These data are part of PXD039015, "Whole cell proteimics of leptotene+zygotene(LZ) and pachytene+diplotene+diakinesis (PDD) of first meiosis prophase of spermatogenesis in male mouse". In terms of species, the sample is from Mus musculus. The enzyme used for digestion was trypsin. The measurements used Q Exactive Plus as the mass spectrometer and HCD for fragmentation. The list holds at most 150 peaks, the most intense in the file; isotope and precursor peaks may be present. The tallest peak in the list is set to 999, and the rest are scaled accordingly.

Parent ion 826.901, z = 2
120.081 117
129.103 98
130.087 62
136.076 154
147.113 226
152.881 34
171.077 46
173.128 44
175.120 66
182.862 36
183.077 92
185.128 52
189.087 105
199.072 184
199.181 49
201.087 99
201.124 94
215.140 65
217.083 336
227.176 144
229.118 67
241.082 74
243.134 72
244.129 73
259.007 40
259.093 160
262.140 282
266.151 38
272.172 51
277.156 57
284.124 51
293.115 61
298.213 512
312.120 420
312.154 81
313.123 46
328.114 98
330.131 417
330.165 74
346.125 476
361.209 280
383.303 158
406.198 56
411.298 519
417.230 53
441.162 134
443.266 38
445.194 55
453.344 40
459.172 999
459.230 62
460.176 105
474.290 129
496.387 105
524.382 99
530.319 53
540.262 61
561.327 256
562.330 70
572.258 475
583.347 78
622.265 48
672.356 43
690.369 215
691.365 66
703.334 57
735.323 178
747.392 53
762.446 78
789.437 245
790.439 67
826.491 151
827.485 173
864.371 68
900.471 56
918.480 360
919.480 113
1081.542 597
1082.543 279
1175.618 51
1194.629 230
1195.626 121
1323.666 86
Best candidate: (ac)-ASEELYEVESIVDK, 0.99
Molecular formula: C72H113N15O29
Monoisotopic mass: 1651.7829 Da
Bond coverage: 12 of 13
Source protein: Isoform 2 of Chromodomain Y-like protein (Cdyl, Q9WTK2-2)
Protein positions: 2-15
Observed mass: 1651.787 Da
Stretches of unproven order: A1-S2
Peaks accounted for:
ion	m/z
y(1)-H2O	129.10
y(1)-NH3	130.09
Imm-Y	136.08
y(1)	147.11
internal SI-CO	173.13
b(2)-H2O	183.08
internal SE-CO	189.09
internal SE-H2O	199.07
b(2)	201.09
internal SI	201.12
internal EL-CO	215.14
internal SE	217.08
internal EV	229.12
internal EE-H2O	241.08
internal EL	243.13
y(2)-H2O	244.13
internal EE	259.09
y(2)	262.14
internal LY	277.16
internal YE	293.12
b(3)-H2O	312.12
internal ESI-H2O	312.15
b(3)-H2O 13C	313.12
internal SEE-H2O	328.11
b(3)	330.13
internal ESI	330.17
internal SEE	346.13
y(3)	361.21
internal ELY	406.20
b(4)-H2O	441.16
internal EVES	445.19
b(4)	459.17
b(4) 13C	460.18
y(4)	474.29
y(5)	561.33
y(5) 13C	562.33
b(5)	572.26
y(6)-H2O	672.36
y(6)	690.37
b(6)	735.32
y(7)	789.44
y(7) 13C	790.44
b(7)	864.37
y(8)-H2O	900.47
y(8)	918.48
y(8) 13C	919.48
y(9)	1081.54
y(9) 13C	1082.54
y(10)	1194.63
y(10) 13C	1195.63
y(11)	1323.67